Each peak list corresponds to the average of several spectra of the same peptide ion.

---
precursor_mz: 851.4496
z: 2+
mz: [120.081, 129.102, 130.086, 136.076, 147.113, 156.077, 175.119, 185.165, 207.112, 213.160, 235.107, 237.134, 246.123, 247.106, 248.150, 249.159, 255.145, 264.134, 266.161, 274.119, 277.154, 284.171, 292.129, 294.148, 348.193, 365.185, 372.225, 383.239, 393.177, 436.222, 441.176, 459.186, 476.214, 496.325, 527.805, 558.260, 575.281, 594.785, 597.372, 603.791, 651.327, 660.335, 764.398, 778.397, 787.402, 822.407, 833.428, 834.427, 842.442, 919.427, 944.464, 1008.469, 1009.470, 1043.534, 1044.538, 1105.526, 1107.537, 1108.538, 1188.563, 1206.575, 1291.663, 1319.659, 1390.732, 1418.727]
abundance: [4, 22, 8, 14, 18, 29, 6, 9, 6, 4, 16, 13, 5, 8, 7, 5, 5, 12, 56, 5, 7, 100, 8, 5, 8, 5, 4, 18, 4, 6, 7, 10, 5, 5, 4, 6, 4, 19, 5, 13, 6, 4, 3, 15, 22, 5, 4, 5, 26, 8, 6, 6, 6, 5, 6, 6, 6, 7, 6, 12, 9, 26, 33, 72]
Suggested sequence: YAIANDRDSVTLVHK (near certain, 99%)
Explained intensity: 71% | Protein's organism: Escherichia coli | Order not fixed by the main ion series: Y1-A2, A4-D6, R7-D8, S9-V10
Identified fragments: y1 147.113 | y2 284.171 | y3 383.239 | y4 496.325 | y5 597.372 | y9^2 527.805 | b2 235.107 | b3 348.193 | b8 919.427 | b10 1105.526 | b11 1206.575 | b11^2 603.791 | b12 1319.659 | b12^2 660.335 | b13 1418.727 | b14^2 778.397 | y1-H2O 129.102 | y1-NH3 130.086 | y2-H2O 266.161 | b11-H2O 1188.563 | b11-H2O^2 594.785 | b12-H2O^2 651.327 | a2 207.112 | a12 1291.663 | a13 1390.732 | precursor-H2O^2 842.442 | int(LV-CO) 185.165 | int(LV) 213.160 | int(VH) 237.134 | Y immonium 136.076

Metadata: The biological material was derived from Escherichia coli. Note that fragmentation was by HCD.